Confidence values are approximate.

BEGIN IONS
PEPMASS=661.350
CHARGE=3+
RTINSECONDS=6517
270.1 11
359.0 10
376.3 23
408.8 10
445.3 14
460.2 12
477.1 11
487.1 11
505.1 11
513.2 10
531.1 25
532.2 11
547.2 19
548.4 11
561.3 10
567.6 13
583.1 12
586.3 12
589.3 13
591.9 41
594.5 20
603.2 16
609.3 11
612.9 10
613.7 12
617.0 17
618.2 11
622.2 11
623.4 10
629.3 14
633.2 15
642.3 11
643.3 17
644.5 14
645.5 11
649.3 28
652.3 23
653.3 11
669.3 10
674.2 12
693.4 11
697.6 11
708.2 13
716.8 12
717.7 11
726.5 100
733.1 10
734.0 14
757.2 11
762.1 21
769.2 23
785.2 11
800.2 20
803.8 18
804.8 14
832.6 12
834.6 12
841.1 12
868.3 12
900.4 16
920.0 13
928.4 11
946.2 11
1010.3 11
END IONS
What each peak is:
376.3 → y1
460.2 → b4
531.1 → b5
532.2 → b5 isotope
591.9 → y8^2
603.2 → y3
649.3 → y9^2
726.5 → y11^2
762.1 → y12^2
800.2 → b8
803.8 → b15^2
1010.3 → b10
Top hit: SQDEAPGDPIQQLNLK(tmt) (prob. 99%)
Elemental formula: C82[13C]4H141N22[15N]O30
Calculated monoisotopic mass: 1981.0319 Da
Backbone bonds with an ion: 7 of 15
Protein: Fermitin family homolog 3 (FERMT3, Q86UX7)
Taxon: Homo sapiens

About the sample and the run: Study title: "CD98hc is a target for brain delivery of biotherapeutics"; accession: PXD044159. The sample derives from Homo sapiens. Cleaved with trypsin. MS2 spectra: CID, acquired on Orbitrap Fusion. Fragment tolerance: 0.5 m/z.